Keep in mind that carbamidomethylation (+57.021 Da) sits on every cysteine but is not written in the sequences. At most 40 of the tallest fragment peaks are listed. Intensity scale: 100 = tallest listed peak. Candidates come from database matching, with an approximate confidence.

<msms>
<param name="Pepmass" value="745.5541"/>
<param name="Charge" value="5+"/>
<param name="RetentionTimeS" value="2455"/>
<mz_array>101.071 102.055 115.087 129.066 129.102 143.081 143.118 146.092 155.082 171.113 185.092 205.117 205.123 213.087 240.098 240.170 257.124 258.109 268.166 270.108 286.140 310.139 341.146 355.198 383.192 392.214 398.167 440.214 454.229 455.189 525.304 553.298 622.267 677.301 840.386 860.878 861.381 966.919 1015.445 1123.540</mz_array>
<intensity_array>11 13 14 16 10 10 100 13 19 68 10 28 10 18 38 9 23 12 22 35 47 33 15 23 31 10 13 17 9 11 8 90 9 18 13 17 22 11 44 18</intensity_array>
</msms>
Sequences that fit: {"CPSKAVDPGLPSVKQEPPDPEEDKEENKDDSASK as its M+1 isotope": "low"}
Observed mass: 3722.734 Da (M+1 peak)
Fragment matches: 101.071 is imm. Q | 102.055 is imm. E | 129.102 is y1-H2O | 392.214 is y4 | 622.267 is y6 | 677.301 is y18+++ | 860.878 is y15++ | 861.381 is y15++ 13C | 966.919 is y17++ | 1015.445 is y18++

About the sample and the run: The sample was sourced from Homo sapiens. The sample: strain: U2OS; material: cells; method: Q Exactive HF; fraction: F1. The fragments were produced by HCD.